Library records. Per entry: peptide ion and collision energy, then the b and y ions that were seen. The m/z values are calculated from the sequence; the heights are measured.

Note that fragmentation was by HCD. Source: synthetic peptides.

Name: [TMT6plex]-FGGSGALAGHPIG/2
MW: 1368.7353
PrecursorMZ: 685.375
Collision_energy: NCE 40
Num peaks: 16
189.123 14 y2
286.176 46 y3
377.239 17 b1
423.235 2 y4
434.260 8 b2
480.257 1 y5
491.282 7 b3
542.790 3 b10 2+
578.314 10 b4
591.317 2 b11 2+
635.335 31 b5
706.372 100 b6
819.456 60 b7
890.493 51 b8
947.515 72 b9
1084.574 2 b10

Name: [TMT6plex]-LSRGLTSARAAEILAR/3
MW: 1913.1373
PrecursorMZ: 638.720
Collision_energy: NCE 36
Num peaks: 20
175.119 100 y1
246.156 8 y2
343.254 5 b1
359.240 3 y3
429.274 3 b6 2+
430.286 3 b2
472.324 22 y4
485.793 5 y9 2+
508.309 3 b8 2+
586.359 22 b9 2+
601.367 8 y5
621.878 3 b10 2+
636.375 3 y12 2+
664.886 11 y13 2+
672.404 11 y6
721.917 30 b12 2+
743.441 24 y7
778.460 14 b13 2+
835.002 16 b14 2+
870.520 32 b15 2+

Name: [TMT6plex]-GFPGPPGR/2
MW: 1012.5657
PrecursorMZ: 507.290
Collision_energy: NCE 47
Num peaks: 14
175.119 49 y1
213.627 2 y4 2+
232.140 4 y2
287.192 63 b1
290.664 2 y6 2+
329.193 10 y3
426.246 19 y4
434.260 92 b2
483.267 12 y5
531.313 9 b3
580.320 35 y6
588.334 100 b4
685.387 1 b5
727.389 3 y7

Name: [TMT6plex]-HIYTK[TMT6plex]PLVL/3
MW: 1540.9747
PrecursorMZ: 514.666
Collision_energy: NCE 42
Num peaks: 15
132.102 8 y1
184.118 5 b1 2+
231.170 16 y2
240.660 5 b2 2+
322.192 8 b3 2+
344.254 1 y3
367.229 100 b1
372.716 4 b4 2+
441.307 10 y4
480.313 58 b2
551.345 75 b5 2+
599.871 4 b6 2+
643.377 11 b3
656.413 7 b7 2+
744.424 6 b4

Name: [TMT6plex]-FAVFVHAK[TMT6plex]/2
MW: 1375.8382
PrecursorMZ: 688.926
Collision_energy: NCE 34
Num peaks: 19
376.276 68 y1
377.239 50 b1
415.758 3 y5 2+
447.313 79 y2
448.276 68 b2
465.292 2 y6 2+
465.774 4 b6 2+
500.811 6 y7 2+
501.292 2 b7 2+
547.344 77 b3
584.372 100 y3
683.440 40 y4
694.413 79 b4
793.481 61 b5
830.509 50 y5
929.577 20 y6
930.540 30 b6
1000.614 23 y7
1001.577 17 b7

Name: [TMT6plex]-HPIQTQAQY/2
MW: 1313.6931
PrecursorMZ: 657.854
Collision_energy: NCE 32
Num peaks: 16
182.081 9 y1
310.140 13 y2
353.216 53 b4 2+
367.229 100 b1
381.177 4 y3
403.740 23 b5 2+
464.282 10 b2
467.769 52 b6 2+
503.288 51 b7 2+
567.317 7 b8 2+
577.366 88 b3
705.424 67 b4
806.472 32 b5
934.531 48 b6
1005.568 43 b7
1133.626 3 b8

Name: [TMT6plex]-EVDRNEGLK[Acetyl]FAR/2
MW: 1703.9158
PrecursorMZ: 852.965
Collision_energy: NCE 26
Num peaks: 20
175.119 41 y1
246.156 4 y2
359.213 11 b1
393.224 4 y3
458.281 5 b2
563.330 3 y4
566.815 100 y9 2+
573.308 62 b3
656.857 11 b9 2+
673.862 50 y11 2+
729.409 7 b4
730.391 22 b10 2+
733.436 38 y6
765.909 22 b11 2+
843.452 5 b5
862.478 5 y7
972.495 18 b6
976.521 12 y8
1132.622 18 y9
1530.811 8 b11

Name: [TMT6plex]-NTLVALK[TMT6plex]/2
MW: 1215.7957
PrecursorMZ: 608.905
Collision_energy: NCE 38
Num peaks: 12
344.213 77 b1
376.276 100 y1
445.261 71 b2
489.360 48 y2
558.345 76 b3
560.397 78 y3
657.413 57 b4
659.465 40 y4
728.450 45 b5
772.549 17 y5
841.534 17 b6
873.597 16 y6

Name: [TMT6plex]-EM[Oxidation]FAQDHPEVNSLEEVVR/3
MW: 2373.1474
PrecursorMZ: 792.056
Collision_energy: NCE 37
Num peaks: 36
175.119 47 y1
274.187 8 y2
359.213 25 b1
373.256 20 y3
416.232 1 y7 2+
502.298 25 y4
506.248 16 b2
552.753 11 b7 2+
601.279 1 b8 2+
631.341 16 y5
635.836 16 y11 2+
653.317 19 b3
665.800 8 b9 2+
704.365 5 y12 2+
715.335 2 b10 2+
724.354 17 b4
744.425 16 y6
761.878 1 y13 2+
772.356 2 b11 2+
815.872 4 b12 2+
825.908 2 y14 2+
831.457 35 y7
852.412 10 b5
861.426 1 y15 2+
934.961 1 y16 2+
936.935 2 b14 2+
945.500 51 y8
967.439 43 b6
1001.457 1 b15 2+
1044.568 48 y9
1104.498 7 b7
1173.611 28 y10
1270.664 100 y11
1407.723 4 y12
1429.662 2 b10
1522.750 1 y13